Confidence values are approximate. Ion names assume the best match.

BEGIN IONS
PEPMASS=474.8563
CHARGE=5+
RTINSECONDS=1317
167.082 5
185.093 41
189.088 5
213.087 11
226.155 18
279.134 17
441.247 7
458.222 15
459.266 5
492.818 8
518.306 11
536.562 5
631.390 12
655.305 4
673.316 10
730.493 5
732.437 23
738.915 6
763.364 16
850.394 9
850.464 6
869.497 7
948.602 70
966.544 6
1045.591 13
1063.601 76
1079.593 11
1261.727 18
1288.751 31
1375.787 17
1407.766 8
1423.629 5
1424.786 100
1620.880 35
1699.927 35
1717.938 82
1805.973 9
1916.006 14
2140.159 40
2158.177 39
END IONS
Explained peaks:
ion	m/z
y(4)	518.306
y(5) +L	631.390
y(6) +T	732.437
y(7) +H	869.497
y(8) +P	966.544
y(9) +P	1063.601
y(11) +PK	1288.751
y(12) +S	1375.787
y(12)+++	459.266
y(13)++ +T	738.915
y(15) +GS	1620.880
y(16) +P	1717.938
y(20)	2158.177
y(20)++	1079.593
b(2) +DP	213.087
y(9)-H2O	1045.591
y(16)-H2O	1699.927
y(16)-H2O++	850.464
y(18)-NH3	1916.006
y(20)-H2O	2140.159
a(2)	185.093
int. ST	189.088
int. PK	226.155
int. PKQS	441.247
Sequence: DPPKQSPGSTSPKPPHTLSRKQ
Confidence: confident
Alternative assignments: none
Mods: none; Molecular formula: C102H168N32O33; Precursor mass error: -0.0 ppm; Share of listed intensity explained: 64%; Protein: Ribosomal RNA-processing protein 8 (RRP8, O43159); Position in protein: 166-187; Protein's organism: Homo sapiens

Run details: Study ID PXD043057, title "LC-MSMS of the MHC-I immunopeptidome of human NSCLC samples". The sample material stems from Homo sapiens. Conditions of this sample: material: lung tumor tissue; clinical group: non-small cell lung carcinoma; extract: MHC class I immunoprecipitation (W6/32), eluted peptides. A protease was not used on the sample before the peptides were measured. The data come from orbitrap.